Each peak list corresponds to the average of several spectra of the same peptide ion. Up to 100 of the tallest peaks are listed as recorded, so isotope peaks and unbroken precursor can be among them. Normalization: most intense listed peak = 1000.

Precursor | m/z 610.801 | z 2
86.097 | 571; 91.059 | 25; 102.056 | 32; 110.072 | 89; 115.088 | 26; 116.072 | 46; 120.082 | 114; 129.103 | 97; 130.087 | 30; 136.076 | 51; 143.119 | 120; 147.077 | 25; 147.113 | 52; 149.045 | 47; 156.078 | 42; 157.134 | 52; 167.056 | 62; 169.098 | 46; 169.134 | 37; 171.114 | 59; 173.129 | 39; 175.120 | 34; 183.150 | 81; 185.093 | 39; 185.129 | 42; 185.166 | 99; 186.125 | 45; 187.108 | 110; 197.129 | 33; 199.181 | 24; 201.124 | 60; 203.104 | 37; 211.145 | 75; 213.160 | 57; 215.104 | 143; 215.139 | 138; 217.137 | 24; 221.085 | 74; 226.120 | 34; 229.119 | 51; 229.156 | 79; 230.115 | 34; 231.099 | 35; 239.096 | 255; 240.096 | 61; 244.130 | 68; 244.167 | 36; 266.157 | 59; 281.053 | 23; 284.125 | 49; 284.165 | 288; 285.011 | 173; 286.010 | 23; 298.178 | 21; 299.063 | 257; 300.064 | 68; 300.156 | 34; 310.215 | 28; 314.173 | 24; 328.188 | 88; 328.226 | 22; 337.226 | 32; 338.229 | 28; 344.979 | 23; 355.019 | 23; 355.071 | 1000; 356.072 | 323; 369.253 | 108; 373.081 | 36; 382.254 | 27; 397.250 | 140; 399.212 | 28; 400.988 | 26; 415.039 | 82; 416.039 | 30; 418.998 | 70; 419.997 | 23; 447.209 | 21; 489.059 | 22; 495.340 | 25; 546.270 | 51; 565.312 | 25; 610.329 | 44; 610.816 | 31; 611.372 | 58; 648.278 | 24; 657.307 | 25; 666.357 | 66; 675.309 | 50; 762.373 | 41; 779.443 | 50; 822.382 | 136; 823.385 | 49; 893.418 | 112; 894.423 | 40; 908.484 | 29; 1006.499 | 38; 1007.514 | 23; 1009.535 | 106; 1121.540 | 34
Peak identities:
86.097 immonium L/I
284.165 y2
215.104 b2
822.382 b7
120.082 immonium F
893.418 y7
187.108 a2
129.103 y1-H2O
110.072 immonium H
328.188 b3
266.157 y2-H2O
147.113 y1
546.270 y4
823.385 b7+i
894.423 y7+i
1006.499 y8
300.156 DLA internal
1121.540 y9
102.056 immonium E
130.087 y1-NH3
657.307 b6-H2O
1007.514 y8+i
447.209 y7(2+)
First choice: VDLAFEFDHK
Assignment confidence: almost certain
Formula: C57H81N13O17 | Calculated monoisotopic mass: 1219.5873 Da | Intensity explained: 29% | Cleavages seen: 7 of 9 | Residues whose order the peaks leave open: A4-E6

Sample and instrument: The sample was taken from Escherichia coli. The experiment used HCD for fragmentation.